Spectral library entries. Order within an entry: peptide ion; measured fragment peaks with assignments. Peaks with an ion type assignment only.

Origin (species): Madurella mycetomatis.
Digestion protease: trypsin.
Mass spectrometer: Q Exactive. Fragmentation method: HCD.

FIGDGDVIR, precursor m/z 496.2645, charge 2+
<pre>
[157.108,1] = y1-H2O
[158.092,4] = y1-NH3
[173.056,4] = GD internal
[175.119,27] = y1
[185.164,4] = VI-CO internal
[213.160,2] = VI internal
[230.077,2] = GDG internal
[233.165,57] = a2
[261.159,5] = b2
[271.176,10] = y2-NH3
[272.124,6] = GDV internal
[288.083,3] = DGD internal
[288.202,5] = y2
[345.104,12] = GDGD internal
[370.245,3] = y3-NH3
[387.271,35] = y3
[502.297,3] = y4
[559.320,45] = y5
[657.317,2] = y6-NH3
[674.346,7] = y6
[713.359,3] = y7-H2O
[714.340,6] = y7-NH3
[731.367,100] = y7
[827.429,2] = y8-NH3
[844.453,10] = y8
</pre>
Probability: 99%

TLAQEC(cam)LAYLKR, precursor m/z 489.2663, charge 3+
<pre>
[158.092,12] = y1-NH3
[175.119,67] = y1
[187.144,100] = a2
[197.128,50] = b2-H2O
[215.139,32] = b2
[303.210,10] = y2
[579.362,25] = y4
[650.398,61] = y5
[763.475,32] = y6
[923.511,22] = y7
[1052.558,28] = y8
</pre>
Probability: 99%

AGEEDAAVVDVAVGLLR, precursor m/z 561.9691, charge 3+
<pre>
[143.118,22] = AV-CO internal
[158.092,17] = y1-NH3
[171.112,12] = AV internal
[175.119,44] = y1
[187.071,11] = GE internal
[187.108,20] = VD-CO internal
[215.103,23] = VD internal
[242.148,12] = AAV internal
[258.108,20] = b3
[270.180,15] = AVV internal
[316.116,14] = GEE internal
[458.309,100] = y4
[555.206,14] = b6-H2O
[557.378,72] = y5
[628.415,91] = y6
[644.252,30] = b7
[727.481,29] = y7
[743.319,19] = b8
[842.512,47] = y8
[941.574,19] = y9
</pre>
Probability: 99%